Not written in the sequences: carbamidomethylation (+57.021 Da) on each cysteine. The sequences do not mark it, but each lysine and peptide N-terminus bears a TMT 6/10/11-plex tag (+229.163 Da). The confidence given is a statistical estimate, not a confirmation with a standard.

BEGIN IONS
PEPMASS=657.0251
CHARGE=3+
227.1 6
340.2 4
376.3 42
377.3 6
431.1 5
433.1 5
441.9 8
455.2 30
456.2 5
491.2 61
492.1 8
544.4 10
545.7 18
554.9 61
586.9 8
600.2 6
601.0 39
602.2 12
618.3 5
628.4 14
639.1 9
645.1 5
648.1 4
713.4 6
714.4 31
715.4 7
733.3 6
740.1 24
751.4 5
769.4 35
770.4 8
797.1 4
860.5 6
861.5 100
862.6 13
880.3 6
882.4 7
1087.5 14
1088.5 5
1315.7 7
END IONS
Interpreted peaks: 376.3 y1 +K, 491.2 y2 +D, 769.4 y4 +DY, 882.4 y5 +I, 441.9 y5++, 554.9 y7++ +PE, 628.4 y8++ +F, 714.4 b4, 861.5 b5 +F, 1087.5 b7 +PE, 544.4 b7++, 601.0 b8++ +I, 1315.7 b9 +D, 740.1 b10++ +Y, 751.4 y4-H2O, 545.7 y7-H2O++, 377.3 y1 iso1, 492.1 y2 iso1, 715.4 b4 iso1, 770.4 y4 iso1, 862.6 b5 iso1, 1088.5 b7 iso1
Matches:
1) EQ[Deamidated]IIFPEIDYDK: 85%
2) none of these: 15%
Molecular formula: C86[13C]8H143N15[15N]2O28; Error: +1.9 ppm; Intensity explained: 80%; Protein match: Large ribosomal subunit protein uL5 (rplE, P62401); Order not fixed by the main ion series: E1-I4, P6-E7

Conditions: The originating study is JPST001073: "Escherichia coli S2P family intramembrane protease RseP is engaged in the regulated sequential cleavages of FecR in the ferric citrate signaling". Origin (species): Escherichia coli. Sample conditions: strain: K-12 ΔrseA ΔrseP (KK377); material: cells; extract: membrane fraction; medium: L broth with 0.4% glucose, 1 mM IPTG, 1 mM cAMP; time: mid-log phase; method: TMT 6-plex, SPS-MS3, Orbitrap Fusion Lumos, CID ion trap MS2; tmt channels: RseP wild type and RseP(E23Q) mutant, 3 replicates each. Digestion: trypsin. Fragment tolerance: 0.5 m/z.